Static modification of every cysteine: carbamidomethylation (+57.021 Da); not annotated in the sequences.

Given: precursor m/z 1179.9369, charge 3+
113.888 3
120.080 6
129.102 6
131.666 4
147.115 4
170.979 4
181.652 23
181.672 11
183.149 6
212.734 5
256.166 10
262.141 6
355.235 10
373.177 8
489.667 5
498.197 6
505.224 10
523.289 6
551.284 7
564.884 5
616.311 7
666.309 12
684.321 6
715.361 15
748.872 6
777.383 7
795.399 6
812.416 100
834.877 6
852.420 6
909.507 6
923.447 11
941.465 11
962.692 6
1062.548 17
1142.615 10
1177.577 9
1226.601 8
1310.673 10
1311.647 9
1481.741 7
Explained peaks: [(147.115, "y1"), (262.141, "y2"), (505.224, "y4"), (715.361, "y6"), (812.416, "y7"), (941.465, "y8"), (1310.673, "y11"), (1226.601, "b12"), (129.102, "y1-H2O"), (373.177, "y3-H2O"), (795.399, "y7-NH3"), (923.447, "y8-H2O"), (355.235, "int ILQ"), (498.197, "int PNNGD"), (551.284, "int PPLNE"), (666.309, "int PPLNED"), (120.080, "immonium F")]
Candidates:
1. IMAGLDKPNNGDAFLATGATVGILQQEPPLNEDK - uncertain, 60%
Neutral mass: 3536.789 Da

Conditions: Origin (species): Mycobacterium tuberculosis H37Rv. The protein sample was treated with trypsin for digestion. Instrument | Orbitrap Eclipse.